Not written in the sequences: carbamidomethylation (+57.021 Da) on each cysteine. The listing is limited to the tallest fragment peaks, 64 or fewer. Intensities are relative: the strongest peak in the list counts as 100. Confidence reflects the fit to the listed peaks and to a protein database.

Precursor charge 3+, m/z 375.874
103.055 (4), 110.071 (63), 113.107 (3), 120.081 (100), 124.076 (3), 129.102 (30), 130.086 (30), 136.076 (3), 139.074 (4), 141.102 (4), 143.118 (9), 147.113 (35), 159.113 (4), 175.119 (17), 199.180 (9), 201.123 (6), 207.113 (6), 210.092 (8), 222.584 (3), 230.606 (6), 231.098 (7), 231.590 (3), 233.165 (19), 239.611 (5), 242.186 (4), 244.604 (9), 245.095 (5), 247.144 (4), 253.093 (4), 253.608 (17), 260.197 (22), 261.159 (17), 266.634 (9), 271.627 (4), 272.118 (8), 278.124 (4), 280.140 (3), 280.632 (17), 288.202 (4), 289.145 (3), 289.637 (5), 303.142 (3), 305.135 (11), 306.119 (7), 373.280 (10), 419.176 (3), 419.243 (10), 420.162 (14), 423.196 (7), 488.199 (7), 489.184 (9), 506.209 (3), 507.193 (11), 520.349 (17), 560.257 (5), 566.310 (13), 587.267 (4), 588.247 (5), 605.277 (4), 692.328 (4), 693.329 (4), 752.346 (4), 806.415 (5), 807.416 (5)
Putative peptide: [-17.0265]-QGHNSVFLIK [0.99]
Elemental formula: C52H80N14O14
Explained intensity: 59%
Cleavages seen: 7 of 9
Protein's organism: Homo sapiens
Neutral mass: 1124.600 Da
Peak labels: 147.113 (y1), 260.197 (y2), 373.280 (y3), 520.349 (y4), 306.119 (b3), 420.162 (b4), 507.193 (b5), 129.102 (y1-H2O), 130.086 (y1-NH3), 242.186 (y2-H2O), 489.184 (b5-H2O), 245.095 (b5-H2O^2), 588.247 (b6-H2O), 278.124 (a3), 233.165 (int FL-CO), 247.144 (int VF), 261.159 (int FL), 110.071 (imm. H), 120.081 (imm. F)
Looks chimeric with: HDLGHFMLR (3+, m/z 375.86): 175.119 (y1), 253.093 (b2), 288.202 (y2), 419.243 (y3), 423.196 (b4), 560.257 (b5), 566.310 (y4)

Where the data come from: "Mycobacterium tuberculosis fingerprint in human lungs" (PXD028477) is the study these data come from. Organisms in this study: Homo sapiens and Mycobacterium tuberculosis H37Rv. Proteins were proteolysed with trypsin. MS/MS acquired on Q Exactive HF-X.